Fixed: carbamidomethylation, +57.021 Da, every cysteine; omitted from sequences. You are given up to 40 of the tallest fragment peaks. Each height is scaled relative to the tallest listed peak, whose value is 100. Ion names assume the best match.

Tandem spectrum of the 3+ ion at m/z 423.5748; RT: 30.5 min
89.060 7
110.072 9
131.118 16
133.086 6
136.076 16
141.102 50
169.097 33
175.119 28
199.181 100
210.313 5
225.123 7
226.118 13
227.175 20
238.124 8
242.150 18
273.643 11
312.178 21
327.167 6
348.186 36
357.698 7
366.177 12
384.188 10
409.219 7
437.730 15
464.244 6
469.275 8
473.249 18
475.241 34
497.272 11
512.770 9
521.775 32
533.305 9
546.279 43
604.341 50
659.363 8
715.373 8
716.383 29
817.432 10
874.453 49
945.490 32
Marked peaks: a2+ (199.181), int(PA-CO) (141.102), y8+ (874.453), y4+ (546.279), y10+++ (348.186), y3+ (475.241), int(PA) (169.097), y9+ (945.490), y10++ (521.775), y6+ (716.383), y1+ (175.119), y2+ (312.178), b2+ (227.175), y9++ (473.249), int(GLA) (242.150), immonium Y (136.076), y8++ (437.730), int(PAG) (226.118), int(PAGTGL) (497.272), y4++ (273.643), y7+ (817.432), int(PAGTG) (384.188), immonium H (110.072), y10-H2O++ (512.770), y5+ (659.363), y3++ (238.124), y7++ (409.219), y9-H2O++ (464.244), int(PAGT) (327.167)
Best hit: LIPAGTGLAYHR - high
Error: -0.9 ppm; Matched intensity: 83%; Neutral mass: 1267.703 Da

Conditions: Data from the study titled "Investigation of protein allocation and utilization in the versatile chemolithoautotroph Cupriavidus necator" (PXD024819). In terms of species, the sample is from Cupriavidus necator H16. Digestion was done with trypsin. Mass spectrometer Q Exactive HF, fragmentation HCD.